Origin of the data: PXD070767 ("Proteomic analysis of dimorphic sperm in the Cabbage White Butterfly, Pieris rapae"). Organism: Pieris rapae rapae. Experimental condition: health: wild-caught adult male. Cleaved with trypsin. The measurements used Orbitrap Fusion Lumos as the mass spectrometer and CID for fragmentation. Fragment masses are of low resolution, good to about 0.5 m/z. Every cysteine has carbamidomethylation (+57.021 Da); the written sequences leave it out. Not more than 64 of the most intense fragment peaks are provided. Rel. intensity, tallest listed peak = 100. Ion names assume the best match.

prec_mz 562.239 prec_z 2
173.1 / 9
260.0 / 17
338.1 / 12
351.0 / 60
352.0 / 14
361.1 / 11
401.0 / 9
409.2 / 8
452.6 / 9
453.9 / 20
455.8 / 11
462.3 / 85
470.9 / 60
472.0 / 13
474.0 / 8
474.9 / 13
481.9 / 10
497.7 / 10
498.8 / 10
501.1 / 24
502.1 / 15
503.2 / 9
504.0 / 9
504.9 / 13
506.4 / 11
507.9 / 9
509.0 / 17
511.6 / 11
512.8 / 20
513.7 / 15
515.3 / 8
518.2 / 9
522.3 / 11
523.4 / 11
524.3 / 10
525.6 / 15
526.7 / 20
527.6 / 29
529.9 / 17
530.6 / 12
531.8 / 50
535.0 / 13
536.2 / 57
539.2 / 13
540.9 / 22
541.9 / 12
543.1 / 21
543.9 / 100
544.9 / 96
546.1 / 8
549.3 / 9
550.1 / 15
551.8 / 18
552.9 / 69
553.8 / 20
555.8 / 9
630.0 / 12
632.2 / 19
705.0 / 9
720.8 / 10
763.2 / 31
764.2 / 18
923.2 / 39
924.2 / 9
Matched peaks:
  338.1 y2+ +YR
  501.1 y3+ +Y
  632.2 y4+ +M
  763.2 y5+ +M
  923.2 y6+ +C
  462.3 y6++
  361.1 b3+ +SLC
  173.1 a2+
  552.9 prec-H2O++
  764.2 y5+ isotope
  924.2 y6+ isotope
Call: SLCMMYYR, 99%
Formula: C48H74N12O13S3; Calculated mass: 1122.4660 Da; Share of listed intensity explained: 24%; Cleavages seen: 5 of 7; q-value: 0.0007; Measured neutral mass: 1122.463 Da; Order not shown by the fragments: S1-L2, Y7-R8